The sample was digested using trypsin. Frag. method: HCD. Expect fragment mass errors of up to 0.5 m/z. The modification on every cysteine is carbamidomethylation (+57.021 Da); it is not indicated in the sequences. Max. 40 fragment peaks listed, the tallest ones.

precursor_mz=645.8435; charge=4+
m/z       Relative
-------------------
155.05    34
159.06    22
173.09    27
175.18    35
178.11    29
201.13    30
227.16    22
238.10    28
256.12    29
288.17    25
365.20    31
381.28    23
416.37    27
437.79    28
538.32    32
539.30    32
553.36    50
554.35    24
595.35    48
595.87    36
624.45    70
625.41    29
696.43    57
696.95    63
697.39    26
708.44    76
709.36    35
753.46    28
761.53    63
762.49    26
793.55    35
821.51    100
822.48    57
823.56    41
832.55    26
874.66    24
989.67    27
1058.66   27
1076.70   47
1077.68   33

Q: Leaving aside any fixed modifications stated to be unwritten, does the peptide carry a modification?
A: No, nothing to report.

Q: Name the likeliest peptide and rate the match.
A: AVGHLDDLPGTLSDLSDLHAHKLR (99%)

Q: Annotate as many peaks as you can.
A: 821.51 [b8] | 708.44 [b7] | 624.45 [y5] | 761.53 [y6] | 696.43 [y12 2+ or b14 2+] | 822.48 [b8 iso1] | 553.36 [y4] | 595.35 [b12 2+] | 1076.70 [y9] | 709.36 [b7 iso1] | 175.18 [y1] | 1077.68 [y9 iso1] | 365.20 [b4] | 625.41 [y5 iso1] | 437.79 [y7 2+] | 416.37 [y3] | 989.67 [y8] | 1058.66 [y9-H2O or b11-H2O] | 762.49 [y6 iso1] | 288.17 [y2 or b6-H2O 2+] | 554.35 [y4 iso1] | 874.66 [y7] | 381.28 [y6 2+]

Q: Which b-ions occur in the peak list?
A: b4, b7, b8 and b12.

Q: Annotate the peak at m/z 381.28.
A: m/z 381.28 is y6 2+: the last 6 residues (HAHKLR), charge 2+.